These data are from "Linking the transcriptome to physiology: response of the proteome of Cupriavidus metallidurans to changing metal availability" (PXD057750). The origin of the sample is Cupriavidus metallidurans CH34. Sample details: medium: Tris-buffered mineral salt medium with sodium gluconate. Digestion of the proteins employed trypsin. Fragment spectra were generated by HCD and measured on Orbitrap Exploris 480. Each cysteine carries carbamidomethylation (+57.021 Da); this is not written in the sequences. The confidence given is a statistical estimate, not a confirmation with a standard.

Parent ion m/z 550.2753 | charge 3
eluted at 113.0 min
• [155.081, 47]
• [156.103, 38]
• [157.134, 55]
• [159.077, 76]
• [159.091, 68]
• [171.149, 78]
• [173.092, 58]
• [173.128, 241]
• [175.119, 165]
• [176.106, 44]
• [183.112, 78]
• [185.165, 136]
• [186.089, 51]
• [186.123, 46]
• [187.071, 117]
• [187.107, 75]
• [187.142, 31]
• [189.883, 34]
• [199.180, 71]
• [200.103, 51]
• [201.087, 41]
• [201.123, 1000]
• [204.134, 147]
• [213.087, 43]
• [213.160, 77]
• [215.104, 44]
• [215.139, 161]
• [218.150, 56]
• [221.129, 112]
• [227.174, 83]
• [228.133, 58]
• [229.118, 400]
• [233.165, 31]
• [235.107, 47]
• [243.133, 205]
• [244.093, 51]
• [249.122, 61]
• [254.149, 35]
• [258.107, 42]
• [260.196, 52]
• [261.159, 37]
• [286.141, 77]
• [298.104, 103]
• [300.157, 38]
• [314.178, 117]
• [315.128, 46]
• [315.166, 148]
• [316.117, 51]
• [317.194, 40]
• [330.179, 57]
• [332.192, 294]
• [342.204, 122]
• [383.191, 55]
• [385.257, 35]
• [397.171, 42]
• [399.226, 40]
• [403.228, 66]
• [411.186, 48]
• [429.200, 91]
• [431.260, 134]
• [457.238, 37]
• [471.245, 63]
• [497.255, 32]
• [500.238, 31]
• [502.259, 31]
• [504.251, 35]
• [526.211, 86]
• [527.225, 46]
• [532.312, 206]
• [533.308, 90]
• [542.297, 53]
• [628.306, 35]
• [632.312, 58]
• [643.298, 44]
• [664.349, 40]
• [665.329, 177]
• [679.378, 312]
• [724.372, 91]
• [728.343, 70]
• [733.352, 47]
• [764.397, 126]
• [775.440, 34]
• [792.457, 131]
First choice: EEGLDVEIVDFAGGAK - 99%
Mods: none
Theoretical neutral mass: 1647.7992 Da
Precursor mass error: +3.0 ppm
Protein: ABC-type transporter, periplasmic component (Rmet_2122, Q1LLH5)
Organism: Cupriavidus metallidurans
Residues the ladder does not order: E1-G3, D5-V6, E7-I8, D10-F11, A15-K16
Identified fragments:
* 186.089 = int(AGG)
* 201.123 = y2-17
* 218.150 = y2
* 286.141 = int(GLD)
* 298.104 = b3-18
* 300.157 = int(EGL)
* 315.166 = y4-17
* 316.117 = b3
* 332.192 = y4
* 342.204 = int(VEI)
* 403.228 = y5
* 411.186 = b4-18
* 429.200 = b4
* 526.211 = b5-18
* 643.298 = b6
* 665.329 = y7
* 764.397 = y8